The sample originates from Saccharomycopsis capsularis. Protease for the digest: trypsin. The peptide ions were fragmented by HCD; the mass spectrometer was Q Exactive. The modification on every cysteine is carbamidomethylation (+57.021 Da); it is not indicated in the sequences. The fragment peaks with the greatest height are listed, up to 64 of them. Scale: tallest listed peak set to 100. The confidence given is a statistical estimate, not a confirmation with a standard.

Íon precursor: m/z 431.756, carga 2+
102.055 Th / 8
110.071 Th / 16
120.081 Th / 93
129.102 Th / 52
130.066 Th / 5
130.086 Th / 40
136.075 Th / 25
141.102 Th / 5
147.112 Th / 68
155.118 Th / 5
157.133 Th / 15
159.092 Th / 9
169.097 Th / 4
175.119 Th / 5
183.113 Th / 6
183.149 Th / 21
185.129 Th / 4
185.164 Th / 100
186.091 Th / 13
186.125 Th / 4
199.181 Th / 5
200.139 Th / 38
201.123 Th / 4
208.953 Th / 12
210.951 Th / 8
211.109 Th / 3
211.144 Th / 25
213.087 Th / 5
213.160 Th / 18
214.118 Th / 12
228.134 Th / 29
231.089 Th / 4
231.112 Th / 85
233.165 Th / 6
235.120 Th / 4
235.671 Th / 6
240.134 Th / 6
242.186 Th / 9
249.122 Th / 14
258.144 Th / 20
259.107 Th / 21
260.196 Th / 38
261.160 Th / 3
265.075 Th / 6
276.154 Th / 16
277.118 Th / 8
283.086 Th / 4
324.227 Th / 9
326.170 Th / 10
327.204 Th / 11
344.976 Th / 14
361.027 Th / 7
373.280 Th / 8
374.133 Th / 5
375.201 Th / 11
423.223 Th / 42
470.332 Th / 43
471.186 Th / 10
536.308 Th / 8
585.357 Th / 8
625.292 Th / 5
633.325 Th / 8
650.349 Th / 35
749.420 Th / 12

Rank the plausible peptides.
LVNIFEK (secure, 99%)

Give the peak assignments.
m/z 102.055: E immonium
m/z 120.081: F immonium
m/z 129.102: y1-18
m/z 130.086: y1-17
m/z 147.112: y1
m/z 185.164: a2
m/z 186.125: VN-28 internal
m/z 200.139: NI-28 internal
m/z 213.160: b2
m/z 214.118: VN internal
m/z 228.134: NI internal
m/z 233.165: IF-28 internal
m/z 249.122: FE-28 internal
m/z 258.144: y2-18
m/z 259.107: FE-18 internal
m/z 261.160: IF internal
m/z 276.154: y2
m/z 277.118: FE internal
m/z 327.204: b3
m/z 375.201: NIF internal
m/z 423.223: y3
m/z 536.308: y4
m/z 633.325: y5-17
m/z 650.349: y5
m/z 749.420: y6

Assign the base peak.
For m/z 185.164, the assignment is a2: the first 2 residues (LV), charge 1+, minus CO.

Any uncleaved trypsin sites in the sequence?
None were missed.

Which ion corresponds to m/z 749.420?
The peak at m/z 749.420 comes from y6, that is, the last 6 residues (VNIFEK), charge 1+.

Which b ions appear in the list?
b2 and b3.